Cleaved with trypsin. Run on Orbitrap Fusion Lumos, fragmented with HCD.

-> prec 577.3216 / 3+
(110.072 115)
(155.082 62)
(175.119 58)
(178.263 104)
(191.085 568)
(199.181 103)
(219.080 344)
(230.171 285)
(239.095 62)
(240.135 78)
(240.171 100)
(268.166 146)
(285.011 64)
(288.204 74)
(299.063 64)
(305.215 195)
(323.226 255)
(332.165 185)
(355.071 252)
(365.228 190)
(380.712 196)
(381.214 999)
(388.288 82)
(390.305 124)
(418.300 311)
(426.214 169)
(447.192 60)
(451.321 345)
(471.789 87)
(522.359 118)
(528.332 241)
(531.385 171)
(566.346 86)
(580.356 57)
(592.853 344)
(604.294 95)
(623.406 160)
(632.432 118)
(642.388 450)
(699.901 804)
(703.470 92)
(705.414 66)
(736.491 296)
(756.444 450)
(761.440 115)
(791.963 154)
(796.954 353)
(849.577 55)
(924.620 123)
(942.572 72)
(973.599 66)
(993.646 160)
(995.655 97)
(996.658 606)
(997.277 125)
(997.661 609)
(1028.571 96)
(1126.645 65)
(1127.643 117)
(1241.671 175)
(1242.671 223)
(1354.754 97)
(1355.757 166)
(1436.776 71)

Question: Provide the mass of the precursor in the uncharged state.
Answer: Evaluating 3 × (m/z − 1.00728) gives 1728.943 Da.

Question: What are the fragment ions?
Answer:
451.321	y1
942.572	y5
471.789	y5^2
528.332	y6^2
592.853	y7^2
642.388	y8^2
699.901	y9^2
756.444	y10^2
791.963	y11^2
219.080	b2
332.165	b3
447.192	b4
155.082	b2-CH4SO
268.166	b3-CH4SO
191.085	a2
305.215	cleaved tag

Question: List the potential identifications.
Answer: M(+15.99)ALDVEIATYRK(+304.21), probability 99%

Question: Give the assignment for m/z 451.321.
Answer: The peak at m/z 451.321 comes from y1, that is, the last residue (K), charge 1+.

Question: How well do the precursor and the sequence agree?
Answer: The expected m/z is 577.3208, making the error +1.4 ppm.

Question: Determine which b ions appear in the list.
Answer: b2, b3 and b4.